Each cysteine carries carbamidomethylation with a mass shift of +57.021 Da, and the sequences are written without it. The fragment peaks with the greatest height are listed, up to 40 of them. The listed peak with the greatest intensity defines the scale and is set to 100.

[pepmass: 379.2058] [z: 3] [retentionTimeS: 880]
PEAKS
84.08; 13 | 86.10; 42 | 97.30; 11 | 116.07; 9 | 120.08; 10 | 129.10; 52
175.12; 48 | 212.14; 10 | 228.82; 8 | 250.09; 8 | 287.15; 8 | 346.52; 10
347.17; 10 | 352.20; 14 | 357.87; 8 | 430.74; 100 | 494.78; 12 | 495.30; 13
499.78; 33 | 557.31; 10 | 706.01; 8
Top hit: M[Oxidation]KFRPLGDR
Posterior probability: 0.99
Elemental formula: C49H82N16O13S
Monoisotopic mass: 1134.5968 Da
Mass error: -1.1 ppm
Intensity explained: 60%
Bonds covered: 5 of 8
Source protein: Co-chaperonin GroES (groES, B8H164)
Order taken from the database: F3-R4, P5-L6, G7-D8
Marked peaks: 84.08 -> imm K-NH3; 86.10 -> imm L/I; 120.08 -> imm F; 175.12 -> y1; 212.14 -> b2-CH4SO; 347.17 -> y3; 357.87 -> precursor-CH4SO(3+); 430.74 -> y7(2+); 494.78 -> y8(2+); 557.31 -> y5

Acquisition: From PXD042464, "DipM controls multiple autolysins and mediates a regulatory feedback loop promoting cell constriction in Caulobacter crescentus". The sample derives from Caulobacter vibrioides. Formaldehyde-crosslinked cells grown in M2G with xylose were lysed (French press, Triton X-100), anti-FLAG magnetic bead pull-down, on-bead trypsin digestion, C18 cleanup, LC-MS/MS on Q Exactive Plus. Sample conditions: strain: NA1000 derivative; material: cells; extract: anti-FLAG co-immunoprecipitation after formaldehyde crosslinking. The proteins had been digested by trypsin. Measured on Q Exactive Plus (HCD).